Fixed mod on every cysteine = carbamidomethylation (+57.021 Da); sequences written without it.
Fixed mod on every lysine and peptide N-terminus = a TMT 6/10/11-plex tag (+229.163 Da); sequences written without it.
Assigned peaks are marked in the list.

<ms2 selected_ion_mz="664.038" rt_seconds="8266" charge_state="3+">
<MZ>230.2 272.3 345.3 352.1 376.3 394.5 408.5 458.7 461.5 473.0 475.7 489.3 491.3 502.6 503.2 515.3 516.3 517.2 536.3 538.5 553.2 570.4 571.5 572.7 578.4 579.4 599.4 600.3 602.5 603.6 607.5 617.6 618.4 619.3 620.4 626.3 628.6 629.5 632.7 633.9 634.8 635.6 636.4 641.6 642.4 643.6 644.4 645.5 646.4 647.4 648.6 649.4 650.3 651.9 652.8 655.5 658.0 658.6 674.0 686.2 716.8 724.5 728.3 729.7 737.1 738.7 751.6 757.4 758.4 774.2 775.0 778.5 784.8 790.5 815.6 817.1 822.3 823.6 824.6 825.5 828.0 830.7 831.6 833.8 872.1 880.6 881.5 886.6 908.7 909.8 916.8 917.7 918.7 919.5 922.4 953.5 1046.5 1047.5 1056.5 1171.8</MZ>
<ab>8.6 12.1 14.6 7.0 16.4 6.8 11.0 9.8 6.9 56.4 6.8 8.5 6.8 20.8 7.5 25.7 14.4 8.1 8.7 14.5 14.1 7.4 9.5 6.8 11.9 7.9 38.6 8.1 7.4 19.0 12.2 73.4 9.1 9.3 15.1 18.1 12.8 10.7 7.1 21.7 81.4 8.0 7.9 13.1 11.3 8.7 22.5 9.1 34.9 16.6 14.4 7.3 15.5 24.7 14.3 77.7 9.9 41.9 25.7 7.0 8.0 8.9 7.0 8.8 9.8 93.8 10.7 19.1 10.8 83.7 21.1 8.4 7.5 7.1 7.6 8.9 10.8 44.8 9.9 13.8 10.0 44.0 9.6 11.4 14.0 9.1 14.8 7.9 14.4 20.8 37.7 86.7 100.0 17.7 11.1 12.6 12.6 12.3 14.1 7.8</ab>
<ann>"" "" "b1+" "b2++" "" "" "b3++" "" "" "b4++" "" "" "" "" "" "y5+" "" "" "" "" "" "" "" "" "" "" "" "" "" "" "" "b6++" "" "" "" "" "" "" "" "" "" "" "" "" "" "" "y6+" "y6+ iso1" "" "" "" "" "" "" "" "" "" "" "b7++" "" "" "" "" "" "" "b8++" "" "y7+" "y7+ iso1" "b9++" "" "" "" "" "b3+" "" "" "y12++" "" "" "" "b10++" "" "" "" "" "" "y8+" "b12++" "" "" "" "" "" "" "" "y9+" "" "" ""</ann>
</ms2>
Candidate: DKLECELEALVGR 99%
Modifications: only the fixed ones; Theoretical neutral mass: 1989.0971 Da; Explained intensity: 31%; Bonds covered: 11 of 12; From protein: Centrosomal protein of 57 kDa (CEP57, Q86XR8); Residues: 395-407; Measured neutral mass: 1989.092 Da; Order not fixed by the main ion series: V11-G12

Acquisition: The sample was prepared from Homo sapiens. Digestion enzyme: trypsin. These are CID spectra acquired on Orbitrap Fusion Lumos. Fragment masses are of low resolution, good to about 0.5 m/z.